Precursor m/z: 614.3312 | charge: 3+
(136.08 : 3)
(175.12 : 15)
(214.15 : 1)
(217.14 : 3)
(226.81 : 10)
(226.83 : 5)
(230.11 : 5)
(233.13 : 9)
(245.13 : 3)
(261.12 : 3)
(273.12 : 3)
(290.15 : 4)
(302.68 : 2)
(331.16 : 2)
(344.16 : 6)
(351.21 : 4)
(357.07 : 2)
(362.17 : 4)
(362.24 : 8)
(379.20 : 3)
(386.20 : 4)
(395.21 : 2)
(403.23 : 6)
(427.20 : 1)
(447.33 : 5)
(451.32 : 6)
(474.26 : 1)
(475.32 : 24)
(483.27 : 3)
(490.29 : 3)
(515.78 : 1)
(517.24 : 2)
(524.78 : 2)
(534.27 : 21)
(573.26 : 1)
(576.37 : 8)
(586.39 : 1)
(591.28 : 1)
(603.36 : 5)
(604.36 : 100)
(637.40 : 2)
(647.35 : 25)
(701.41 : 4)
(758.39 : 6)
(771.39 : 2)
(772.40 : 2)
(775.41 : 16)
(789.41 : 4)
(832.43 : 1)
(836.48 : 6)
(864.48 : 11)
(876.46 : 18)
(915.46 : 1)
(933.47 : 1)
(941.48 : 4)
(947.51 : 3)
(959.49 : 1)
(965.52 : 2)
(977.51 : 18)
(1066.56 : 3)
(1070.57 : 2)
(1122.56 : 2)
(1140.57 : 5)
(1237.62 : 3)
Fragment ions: y1 (175.12); y2 (290.15); y3 (403.23); y4 (534.27); y5 (647.35); y6 (775.41); y7 (876.46); y8 (977.51); y9 (1140.57); y10 (1237.62); b1 (362.24); b2 (475.32); b3 (604.36); b4 (701.41); b5 (864.48); b6 (965.52); b7 (1066.56); y2-NH3 (273.12); y3-NH3 (386.20); y4-NH3 (517.24); y6-NH3 (758.39); y6-H2O++ (379.20); y8-H2O (959.49); y9-H2O (1122.56); b6-H2O (947.51); a2 (447.33); a3 (576.37); a5 (836.48); int(IM-CO) (217.14); int(TQ) (230.11); int(PY-CO) (233.13); int(IM) (245.13); int(PY) (261.12); int(TTQ) (331.16); int(PYT-H2O) (344.16); int(PYT) (362.17); int(PYTTQ) (591.28); immonium Y (136.08)
Call: [+304.2071]-GLEPYTTQIMIDR
How sure: 99%
PTMs: a TMTpro tag on the N-terminus
Chemical formula: C75[13C]7H134N18[15N]2O25S
Source protein: Adventurous gliding motility protein U (agmU, Q6MMZ1)
Location: 772-784
Order taken from the database: none

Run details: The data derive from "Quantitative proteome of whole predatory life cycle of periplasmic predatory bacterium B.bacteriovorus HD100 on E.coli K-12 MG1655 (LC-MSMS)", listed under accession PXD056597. The sample originates from Bdellovibrio bacteriovorus HD100. Conditions of this sample: strain: HD100 and K-12 MG1655; material: cell pellet; genotype: wild type; medium: Ca/HEPES buffer. The peptides come from proteins digested with trypsin. Which instrument? Orbitrap Fusion Lumos.